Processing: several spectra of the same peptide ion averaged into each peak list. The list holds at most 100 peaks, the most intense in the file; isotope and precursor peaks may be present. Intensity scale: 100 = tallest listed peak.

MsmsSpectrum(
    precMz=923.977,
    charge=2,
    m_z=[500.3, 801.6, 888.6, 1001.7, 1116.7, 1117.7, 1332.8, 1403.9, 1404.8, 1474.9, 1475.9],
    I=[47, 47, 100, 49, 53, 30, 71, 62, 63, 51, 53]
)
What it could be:
1. IMQAADTDISALVEIEK (99%)
Calculated monoisotopic mass: 1845.9394 Da; Share of listed intensity explained: 95%; Cleavages seen: 7 of 16
Explained peaks:
y8: 888.6
y12: 1332.8
y13 iso1: 1404.8
y13: 1403.9
y14 iso1: 1475.9
y10: 1116.7
y14: 1474.9
y9: 1001.7
y7: 801.6
y4-H2O: 500.3

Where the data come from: Sample organism: Zea mays. Fragmentation was done with HCD. Fragments were measured at unit resolution, so match them within 0.5 m/z.